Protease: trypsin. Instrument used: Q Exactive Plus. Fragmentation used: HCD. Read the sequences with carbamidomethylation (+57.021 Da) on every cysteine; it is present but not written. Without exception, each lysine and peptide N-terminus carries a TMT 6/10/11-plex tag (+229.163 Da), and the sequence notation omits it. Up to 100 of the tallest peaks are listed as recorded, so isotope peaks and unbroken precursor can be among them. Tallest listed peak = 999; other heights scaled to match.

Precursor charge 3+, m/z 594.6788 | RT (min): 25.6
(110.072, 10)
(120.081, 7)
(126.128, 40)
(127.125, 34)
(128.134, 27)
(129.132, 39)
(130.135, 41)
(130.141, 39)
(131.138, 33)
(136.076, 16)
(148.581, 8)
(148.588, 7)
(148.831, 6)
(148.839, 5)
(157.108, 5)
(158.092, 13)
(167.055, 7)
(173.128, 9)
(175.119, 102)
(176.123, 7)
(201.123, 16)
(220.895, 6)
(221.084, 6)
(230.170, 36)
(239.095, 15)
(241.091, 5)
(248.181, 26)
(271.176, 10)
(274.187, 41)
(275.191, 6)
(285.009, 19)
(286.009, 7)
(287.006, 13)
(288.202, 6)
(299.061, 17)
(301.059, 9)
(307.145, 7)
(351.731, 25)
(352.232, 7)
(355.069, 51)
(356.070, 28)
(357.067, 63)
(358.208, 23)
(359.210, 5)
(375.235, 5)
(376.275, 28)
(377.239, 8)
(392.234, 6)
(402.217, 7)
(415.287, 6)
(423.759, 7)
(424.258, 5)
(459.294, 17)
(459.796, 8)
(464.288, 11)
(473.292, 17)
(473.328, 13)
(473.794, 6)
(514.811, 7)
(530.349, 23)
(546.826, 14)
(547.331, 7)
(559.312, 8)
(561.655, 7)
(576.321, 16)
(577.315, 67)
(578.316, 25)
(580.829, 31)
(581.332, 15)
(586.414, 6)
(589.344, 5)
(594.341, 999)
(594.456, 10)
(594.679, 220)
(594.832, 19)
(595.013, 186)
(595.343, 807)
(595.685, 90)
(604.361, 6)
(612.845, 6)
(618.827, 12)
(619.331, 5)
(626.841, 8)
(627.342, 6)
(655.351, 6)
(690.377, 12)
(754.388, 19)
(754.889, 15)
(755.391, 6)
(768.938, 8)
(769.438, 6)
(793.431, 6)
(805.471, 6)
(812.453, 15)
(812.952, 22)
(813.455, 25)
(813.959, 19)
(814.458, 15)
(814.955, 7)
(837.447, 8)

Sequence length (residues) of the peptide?
It contains 10 residues.

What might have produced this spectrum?
KDSGVFCGPK, probability 99%

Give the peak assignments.
120.081 = imm. F, 126.128 = tag reporter, 127.125 = tag reporter, 128.134 = tag reporter, 129.132 = tag reporter, 130.135 = tag reporter, 130.141 = tag reporter, 131.138 = tag reporter, 230.170 = whole tag, 351.731 = b(2)++, 352.232 = b(2)++ M+1, 376.275 = y(1)+, 423.759 = b(4)++, 424.258 = b(4)++ M+1, 464.288 = b(5)-H2O++, 473.292 = b(5)++, 473.328 = y(2)+, 473.794 = b(5)++ M+1, 530.349 = y(3)+, 546.826 = b(6)++, 547.331 = b(6)++ M+1, 594.679 = precursor+++, 595.013 = precursor+++ M+1, 626.841 = b(7)++, 627.342 = b(7)++ M+1, 655.351 = b(8)++, 690.377 = y(4)+, 837.447 = y(5)+

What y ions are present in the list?
y1, y2, y3, y4 and y5.

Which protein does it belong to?
Phosphoenolpyruvate synthase (E8L03_10395, A0ABX6NGQ3), residues 687 to 696 (not unique: other genes encoding it, 1).